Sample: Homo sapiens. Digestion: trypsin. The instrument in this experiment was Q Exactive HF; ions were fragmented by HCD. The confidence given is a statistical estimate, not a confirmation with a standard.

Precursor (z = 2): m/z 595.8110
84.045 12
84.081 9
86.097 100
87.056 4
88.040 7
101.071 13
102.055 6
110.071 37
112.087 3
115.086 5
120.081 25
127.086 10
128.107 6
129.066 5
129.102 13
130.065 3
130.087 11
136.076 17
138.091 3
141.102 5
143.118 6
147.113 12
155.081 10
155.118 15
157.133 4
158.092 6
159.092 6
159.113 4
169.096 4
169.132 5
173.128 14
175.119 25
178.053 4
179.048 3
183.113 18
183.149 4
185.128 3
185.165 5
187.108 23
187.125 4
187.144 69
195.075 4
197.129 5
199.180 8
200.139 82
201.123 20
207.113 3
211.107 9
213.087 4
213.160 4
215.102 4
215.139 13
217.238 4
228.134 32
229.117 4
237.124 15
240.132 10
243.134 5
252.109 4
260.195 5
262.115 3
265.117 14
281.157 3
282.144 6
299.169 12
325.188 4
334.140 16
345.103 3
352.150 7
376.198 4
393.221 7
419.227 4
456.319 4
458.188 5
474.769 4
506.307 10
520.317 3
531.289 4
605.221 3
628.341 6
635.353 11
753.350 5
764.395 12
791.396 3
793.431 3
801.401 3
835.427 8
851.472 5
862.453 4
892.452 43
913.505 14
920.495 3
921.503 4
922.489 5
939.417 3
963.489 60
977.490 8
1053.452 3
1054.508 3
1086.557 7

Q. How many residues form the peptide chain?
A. A total of 11 residues.

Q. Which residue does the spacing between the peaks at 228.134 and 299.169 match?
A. The separation is 71.035, consistent with alanine (A) at residue mass 71.037.

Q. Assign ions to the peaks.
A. {"imm L/I": 86.097, "a2": 200.139, "y9": 963.489, "y8": 892.452, "b2": 228.134, "imm F": 120.081, "y1": 175.119, "int. AG-CO": 101.071, "int. EL-CO": 215.139, "imm E-H2O": 84.045, "y6": 764.395, "b3": 299.169, "y5": 635.353, "y4": 506.307, "b2-NH3": 211.107, "y7": 835.427, "y3": 393.221, "imm E": 102.055, "b3-NH3": 282.144, "y1-NH3": 158.092, "int. AG": 129.066, "int. EL": 243.134, "a1": 87.056, "int. LA-CO": 157.133, "y3-NH3": 376.198, "int. LA": 185.128, "b3-H2O": 281.157, "imm R-NH3": 112.087}

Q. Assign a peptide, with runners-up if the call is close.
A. NLAGAEELFAR (confidence 99%)